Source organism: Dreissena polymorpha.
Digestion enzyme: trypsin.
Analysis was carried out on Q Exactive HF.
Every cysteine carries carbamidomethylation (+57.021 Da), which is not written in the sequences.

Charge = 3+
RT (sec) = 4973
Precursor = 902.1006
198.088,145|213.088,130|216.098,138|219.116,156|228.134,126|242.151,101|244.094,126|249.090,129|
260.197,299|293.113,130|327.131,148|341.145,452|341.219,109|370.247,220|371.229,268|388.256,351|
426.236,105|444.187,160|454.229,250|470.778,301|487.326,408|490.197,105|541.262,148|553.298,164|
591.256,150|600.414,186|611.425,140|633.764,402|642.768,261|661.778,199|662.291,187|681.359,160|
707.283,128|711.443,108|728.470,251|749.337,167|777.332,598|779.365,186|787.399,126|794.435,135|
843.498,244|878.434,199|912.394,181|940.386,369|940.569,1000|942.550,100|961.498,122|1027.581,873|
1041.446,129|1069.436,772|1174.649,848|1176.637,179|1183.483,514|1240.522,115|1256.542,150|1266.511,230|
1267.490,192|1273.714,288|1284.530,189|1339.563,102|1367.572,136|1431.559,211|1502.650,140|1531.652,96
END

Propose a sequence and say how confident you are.
DGDRFWYENTM[Oxidation]VFSPDQLVQLK - high, 90%

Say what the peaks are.
198.088: internal-NT-H2O, 213.088: internal-PD, 216.098: internal-NT, 228.134: internal-VQ, 242.151: internal-QL, 244.094: internal-EN, 249.090: internal-TM[Oxidation], 260.197: y2, 293.113: internal-YE, 341.145: internal-PDQ, 341.219: internal-QLV, 370.247: y3-H2O, 371.229: y3-NH3, 388.256: y3, 444.187: b4, 454.229: internal-PDQL, 470.778: y8++, 487.326: y4, 553.298: internal-PDQLV, 591.256: b5, 600.414: y5, 633.764: b10-H2O++, 642.768: b10++, 681.359: internal-PDQLVQ, 707.283: b11-H2O++, 711.443: y6-NH3, 728.470: y6, 749.337: a6, 777.332: b6, 843.498: y7, 940.386: b7, 1027.581: y9, 1041.446: a8, 1069.436: b8, 1174.649: y10, 1183.483: b9, 1256.542: a10, 1266.511: b10-H2O, 1267.490: b10-NH3, 1273.714: y11, 1284.530: b10, 1367.572: b11-CH4SO, 1431.559: b11

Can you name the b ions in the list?
b4, b5, b6, b7, b8, b9, b10 and b11.

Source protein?
Peroxidasin (DPMN_039541, A0A9D4CW58), residues 791 to 812.

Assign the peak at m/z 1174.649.
Peak m/z 1174.649 -> y10: the last 10 residues (FSPDQLVQLK), charge 1+.